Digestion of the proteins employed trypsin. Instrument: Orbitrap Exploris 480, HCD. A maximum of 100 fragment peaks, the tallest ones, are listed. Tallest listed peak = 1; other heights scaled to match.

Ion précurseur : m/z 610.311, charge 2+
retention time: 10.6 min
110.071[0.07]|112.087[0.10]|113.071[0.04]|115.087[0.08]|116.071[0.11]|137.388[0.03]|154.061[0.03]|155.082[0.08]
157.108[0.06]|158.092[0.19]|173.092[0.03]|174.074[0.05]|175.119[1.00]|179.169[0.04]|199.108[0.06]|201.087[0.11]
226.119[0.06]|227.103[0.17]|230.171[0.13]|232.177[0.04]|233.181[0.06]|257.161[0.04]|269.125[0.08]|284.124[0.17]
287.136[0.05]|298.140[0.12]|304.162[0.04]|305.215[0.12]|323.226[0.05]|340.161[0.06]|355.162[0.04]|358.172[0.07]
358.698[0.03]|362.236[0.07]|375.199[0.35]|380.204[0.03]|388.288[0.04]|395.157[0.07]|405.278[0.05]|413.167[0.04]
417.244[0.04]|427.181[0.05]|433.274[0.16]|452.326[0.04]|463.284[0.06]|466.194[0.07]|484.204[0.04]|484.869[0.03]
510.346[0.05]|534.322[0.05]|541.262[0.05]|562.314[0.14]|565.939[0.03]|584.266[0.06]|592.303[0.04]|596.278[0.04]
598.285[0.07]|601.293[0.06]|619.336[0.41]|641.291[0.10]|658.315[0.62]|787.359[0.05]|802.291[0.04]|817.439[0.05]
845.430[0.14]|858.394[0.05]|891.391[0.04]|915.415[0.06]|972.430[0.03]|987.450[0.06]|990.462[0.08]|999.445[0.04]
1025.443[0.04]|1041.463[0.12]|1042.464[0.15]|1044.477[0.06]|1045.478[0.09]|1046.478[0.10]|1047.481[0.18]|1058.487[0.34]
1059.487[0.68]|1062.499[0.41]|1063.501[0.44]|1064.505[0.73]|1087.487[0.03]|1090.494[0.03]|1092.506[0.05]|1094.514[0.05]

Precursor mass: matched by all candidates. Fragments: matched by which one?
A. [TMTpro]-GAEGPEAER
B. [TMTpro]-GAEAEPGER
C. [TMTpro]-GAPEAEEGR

A

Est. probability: 0.99
Explained peaks: y1 = 175.119, y2 = 304.162, y3 = 375.199, y5 = 601.293, y6 = 658.315, y7 = 787.359, y8 = 858.394, b1 = 362.236, b2 = 433.274, b3 = 562.314, b4 = 619.336, b6 = 845.430, y1-H2O = 157.108, y1-NH3 = 158.092, y2-NH3 = 287.136, y3-NH3 = 358.172, y5-NH3 = 584.266, y6-NH3 = 641.291, a2 = 405.278, a3 = 534.322, a6 = 817.439, int EGP = 284.124, int PEA = 298.140, int AEGP = 355.162, int EGPE = 413.167, int PEAE = 427.181, immonium R-NH3 = 112.087, whole tag = 305.215